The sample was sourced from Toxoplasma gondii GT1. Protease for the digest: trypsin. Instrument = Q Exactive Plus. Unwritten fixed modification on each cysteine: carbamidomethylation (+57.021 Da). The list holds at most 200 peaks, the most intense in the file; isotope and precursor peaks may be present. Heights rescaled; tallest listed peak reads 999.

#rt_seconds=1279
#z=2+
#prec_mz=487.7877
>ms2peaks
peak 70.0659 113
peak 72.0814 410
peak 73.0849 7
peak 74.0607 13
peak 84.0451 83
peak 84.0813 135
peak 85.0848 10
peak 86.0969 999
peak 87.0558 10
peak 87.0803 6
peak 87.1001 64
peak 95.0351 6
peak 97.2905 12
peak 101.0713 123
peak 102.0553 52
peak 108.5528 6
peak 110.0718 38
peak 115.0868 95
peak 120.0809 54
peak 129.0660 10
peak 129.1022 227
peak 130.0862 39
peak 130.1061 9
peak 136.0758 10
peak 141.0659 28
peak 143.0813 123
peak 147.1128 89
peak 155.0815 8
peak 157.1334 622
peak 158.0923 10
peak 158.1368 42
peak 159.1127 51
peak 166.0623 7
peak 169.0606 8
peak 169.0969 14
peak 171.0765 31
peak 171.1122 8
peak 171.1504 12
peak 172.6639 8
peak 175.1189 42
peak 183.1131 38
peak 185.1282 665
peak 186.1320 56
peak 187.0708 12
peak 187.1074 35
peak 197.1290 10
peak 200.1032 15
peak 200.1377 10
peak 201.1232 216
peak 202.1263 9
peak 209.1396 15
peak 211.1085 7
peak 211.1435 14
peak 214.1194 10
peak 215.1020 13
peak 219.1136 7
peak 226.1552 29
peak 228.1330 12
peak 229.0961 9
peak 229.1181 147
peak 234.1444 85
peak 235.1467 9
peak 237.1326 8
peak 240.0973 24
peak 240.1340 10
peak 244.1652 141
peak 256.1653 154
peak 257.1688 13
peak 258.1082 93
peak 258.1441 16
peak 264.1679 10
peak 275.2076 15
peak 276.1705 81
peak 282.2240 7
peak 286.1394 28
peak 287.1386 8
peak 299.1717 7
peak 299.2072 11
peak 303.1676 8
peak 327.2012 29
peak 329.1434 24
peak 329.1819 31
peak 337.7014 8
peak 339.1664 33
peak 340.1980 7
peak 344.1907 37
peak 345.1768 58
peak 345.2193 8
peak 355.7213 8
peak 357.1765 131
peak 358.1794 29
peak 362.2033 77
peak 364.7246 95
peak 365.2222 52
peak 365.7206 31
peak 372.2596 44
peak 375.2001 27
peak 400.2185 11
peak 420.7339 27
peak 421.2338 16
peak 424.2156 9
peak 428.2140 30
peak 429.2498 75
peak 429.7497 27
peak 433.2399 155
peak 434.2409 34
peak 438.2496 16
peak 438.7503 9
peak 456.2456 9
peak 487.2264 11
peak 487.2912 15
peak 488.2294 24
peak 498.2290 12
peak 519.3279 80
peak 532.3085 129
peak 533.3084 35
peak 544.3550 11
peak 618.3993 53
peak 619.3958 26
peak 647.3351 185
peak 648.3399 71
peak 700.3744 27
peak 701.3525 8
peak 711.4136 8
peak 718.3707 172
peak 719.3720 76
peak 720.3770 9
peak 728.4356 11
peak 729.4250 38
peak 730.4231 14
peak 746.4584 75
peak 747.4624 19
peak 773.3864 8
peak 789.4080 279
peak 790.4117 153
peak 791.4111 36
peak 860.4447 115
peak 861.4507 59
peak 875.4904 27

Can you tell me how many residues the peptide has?
Number of residues: 8.

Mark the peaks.
70.0659: immonium P, 72.0814: immonium V, 73.0849: immonium V iso1, 84.0451: immonium E-H2O, 84.0813: immonium K-NH3, 85.0848: immonium K-NH3 iso1, 101.0713: immonium Q, 102.0553: immonium E, 120.0809: immonium F, 129.1022: y1-H2O, 130.0862: y1-NH3, 130.1061: y1-H2O iso1, 147.1128: y1, 201.1232: a2, 202.1263: a2 iso1, 211.1085: b2-H2O, 226.1552: y2-H2O, 229.1181: b2, 244.1652: y2, 329.1819: a3, 339.1664: b3-H2O, 357.1765: b3, 358.1794: b3 iso1, 372.2596: y3, 375.2001: int. QVF, 429.2498: y7-H2O^2, 429.7497: y7-H2O^2 iso1, 438.2496: y7^2, 438.7503: y7^2 iso1, 456.2456: b4, 519.3279: y4, 618.3993: y5, 729.4250: y6-NH3, 730.4231: y6-NH3 iso1, 746.4584: y6, 747.4624: y6 iso1, 875.4904: y7

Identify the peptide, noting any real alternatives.
VEQVFKPK
ID confidence: very high
Looks chimeric with: LAAADVAQSK, charge 2, m/z 487.27; its peaks: 185.1282: b2, 234.1444: y2, 256.1653: b3, 327.2012: b4, 362.2033: y3, 433.2399: y4, 532.3085: y5, 647.3351: y6, 718.3707: y7, 789.4080: y8, 860.4447: y9